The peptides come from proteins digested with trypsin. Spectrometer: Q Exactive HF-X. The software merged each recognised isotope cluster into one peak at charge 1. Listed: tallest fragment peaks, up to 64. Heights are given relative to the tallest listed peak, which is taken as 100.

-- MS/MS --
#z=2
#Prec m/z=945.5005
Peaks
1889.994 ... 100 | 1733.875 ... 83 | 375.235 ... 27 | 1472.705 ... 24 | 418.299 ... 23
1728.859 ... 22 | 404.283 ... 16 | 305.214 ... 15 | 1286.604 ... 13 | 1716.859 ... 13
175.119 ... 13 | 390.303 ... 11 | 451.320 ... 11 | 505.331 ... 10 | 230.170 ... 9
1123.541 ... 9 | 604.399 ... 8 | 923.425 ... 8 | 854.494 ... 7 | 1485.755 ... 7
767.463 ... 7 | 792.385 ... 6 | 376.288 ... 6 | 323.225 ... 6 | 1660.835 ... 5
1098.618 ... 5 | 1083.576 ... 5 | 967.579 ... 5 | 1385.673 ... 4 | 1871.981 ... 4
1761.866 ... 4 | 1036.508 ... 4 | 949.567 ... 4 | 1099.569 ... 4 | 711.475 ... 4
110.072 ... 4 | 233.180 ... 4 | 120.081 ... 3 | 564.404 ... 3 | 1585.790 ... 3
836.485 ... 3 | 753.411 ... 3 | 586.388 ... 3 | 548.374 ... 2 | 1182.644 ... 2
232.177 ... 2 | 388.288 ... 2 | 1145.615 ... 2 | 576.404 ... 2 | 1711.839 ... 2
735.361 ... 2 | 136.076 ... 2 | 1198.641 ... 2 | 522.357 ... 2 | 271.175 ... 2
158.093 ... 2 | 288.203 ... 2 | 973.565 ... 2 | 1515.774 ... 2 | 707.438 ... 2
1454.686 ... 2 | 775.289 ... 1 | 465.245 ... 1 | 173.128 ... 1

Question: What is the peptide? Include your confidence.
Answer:
  [TMTpro]-ISVYSIMGGSTDSLR [99%]

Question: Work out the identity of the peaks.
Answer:
m/z 136.076: imm(Y)
m/z 158.093: y1-NH3
m/z 175.119: y1
m/z 271.175: y2-NH3
m/z 288.203: y2
m/z 305.214: intact tag
m/z 375.235: y3
m/z 390.303: a1
m/z 418.299: b1
m/z 505.331: b2
m/z 576.404: a3
m/z 586.388: b3-H2O
m/z 604.399: b3
m/z 735.361: y7
m/z 767.463: b4
m/z 792.385: y8
m/z 836.485: b5-H2O
m/z 854.494: b5
m/z 923.425: y9
m/z 949.567: b6-H2O
m/z 967.579: b6
m/z 1036.508: y10
m/z 1098.618: b7
m/z 1123.541: y11
m/z 1286.604: y12
m/z 1385.673: y13
m/z 1454.686: y14-H2O
m/z 1472.705: y14
m/z 1515.774: b12
m/z 1889.994: precursor

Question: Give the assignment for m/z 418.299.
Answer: That's b1 at m/z 418.299, in other words the first residue (I), charge 1+.

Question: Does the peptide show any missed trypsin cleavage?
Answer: Missed cleavages: none.